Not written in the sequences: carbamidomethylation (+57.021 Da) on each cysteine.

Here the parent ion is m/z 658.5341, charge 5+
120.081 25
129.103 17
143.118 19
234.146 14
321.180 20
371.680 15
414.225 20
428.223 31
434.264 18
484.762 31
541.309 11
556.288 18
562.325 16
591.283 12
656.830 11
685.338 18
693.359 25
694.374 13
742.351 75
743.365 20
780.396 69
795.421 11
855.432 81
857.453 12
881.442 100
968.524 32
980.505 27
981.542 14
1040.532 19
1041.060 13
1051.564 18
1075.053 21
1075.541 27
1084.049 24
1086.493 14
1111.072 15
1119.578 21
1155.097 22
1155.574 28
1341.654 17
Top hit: GSRPSAEGLLLEELHVFEDSAAVTSMQISSK, 0.99
Mods: none; Formula: C141H230N38O50S; Bond coverage: 18 of 30; Protein match: Semaphorin-3B (SEMA3B, Q13214); Neutral mass: 3287.634 Da
Peak annotations: Imm-F = 120.081; y1-H2O = 129.103; y2 = 234.146; y3 = 321.180; b8^2 = 371.680; b9^2 = 428.223; y4 = 434.264; b10^2 = 484.762; b11^2 = 541.309; b6 = 556.288; y5 = 562.325; b7 = 685.338; y6 = 693.359; b8 = 742.351; y7 = 780.396; b15^2 = 795.421; b9 = 855.432; y8 = 881.442; b10 = 968.524; y9 = 980.505; b19^2 = 1040.532; y10 = 1051.564; b20-H2O^2 = 1075.053; b20-NH3^2 = 1075.541; b20^2 = 1084.049; b21-NH3^2 = 1111.072; b21^2 = 1119.578; b22^2 = 1155.097

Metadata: This sample is of Homo sapiens origin. Proteins were cut into peptides with trypsin. Fragment ions were generated by HCD.